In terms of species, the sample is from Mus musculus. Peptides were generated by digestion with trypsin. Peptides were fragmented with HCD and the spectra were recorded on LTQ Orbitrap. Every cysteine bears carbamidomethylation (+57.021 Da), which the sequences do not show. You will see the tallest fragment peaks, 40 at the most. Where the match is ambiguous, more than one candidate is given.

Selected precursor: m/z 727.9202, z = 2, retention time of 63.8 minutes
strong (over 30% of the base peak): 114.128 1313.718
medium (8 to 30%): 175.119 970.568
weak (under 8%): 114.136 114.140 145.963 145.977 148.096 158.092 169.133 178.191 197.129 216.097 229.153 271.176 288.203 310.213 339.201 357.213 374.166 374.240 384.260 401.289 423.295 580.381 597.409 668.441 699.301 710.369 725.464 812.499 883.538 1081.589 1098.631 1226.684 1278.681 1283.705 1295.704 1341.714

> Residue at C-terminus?
R = arginine.

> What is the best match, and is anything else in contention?
[+28.0313]-LSQQSASGAPVLLR 90%

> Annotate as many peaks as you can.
{"114.128": "a1", "158.092": "y1-NH3", "169.133": "internal PV-CO", "175.119": "y1", "197.129": "internal PV", "216.097": "internal SQ", "229.153": "b2", "271.176": "y2-NH3", "288.203": "y2", "310.213": "internal PVL", "339.201": "b3-H2O", "357.213": "b3", "374.166": "internal QSAS", "384.260": "y3-NH3", "401.289": "y3", "423.295": "internal PVLL", "580.381": "y5-NH3", "597.409": "y5", "668.441": "y6", "725.464": "y7", "812.499": "y8", "883.538": "y9", "970.568": "y10", "1098.631": "y11", "1226.684": "y12", "1295.704": "y13-H2O", "1313.718": "y13"}